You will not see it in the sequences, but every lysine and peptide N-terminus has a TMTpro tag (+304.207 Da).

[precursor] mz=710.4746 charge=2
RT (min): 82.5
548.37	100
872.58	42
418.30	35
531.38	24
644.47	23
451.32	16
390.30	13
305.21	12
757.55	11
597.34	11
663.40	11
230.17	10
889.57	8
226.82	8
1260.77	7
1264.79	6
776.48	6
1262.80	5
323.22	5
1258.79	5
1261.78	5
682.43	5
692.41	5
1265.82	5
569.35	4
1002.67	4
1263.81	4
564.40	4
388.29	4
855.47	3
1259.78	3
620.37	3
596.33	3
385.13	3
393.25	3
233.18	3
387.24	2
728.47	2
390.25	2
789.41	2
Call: LILIDPK [99%]
Mods: only the fixed ones; Molecular formula: C55[13C]14H120N10[15N]4O16; Monoisotopic mass: 1418.9358 Da; Mass error: -0.8 ppm; Cleavages seen: 6 of 6; Protein: RNA methyltransferase, TrmH family, group 1 (Bd3538, Q6MHK3); Residues: 35-41; Protein's organism: Bdellovibrio bacteriovorus; Stretches of unproven order: none
Ions assigned: 305.21 (whole tag), 390.30 (a1), 418.30 (b1), 451.32 (y1), 531.38 (b2), 548.37 (y2), 644.47 (b3), 663.40 (y3), 757.55 (b4), 776.48 (y4), 872.58 (b5), 889.57 (y5)

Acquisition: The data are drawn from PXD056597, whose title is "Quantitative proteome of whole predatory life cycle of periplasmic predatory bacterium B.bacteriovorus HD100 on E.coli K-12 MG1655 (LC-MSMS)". The sample is from Bdellovibrio bacteriovorus HD100. Sample conditions: strain: HD100 and K-12 MG1655; material: cell pellet; genotype: wild type; medium: Ca/HEPES buffer. Protein digestion was performed with trypsin. Data were collected on Orbitrap Fusion Lumos.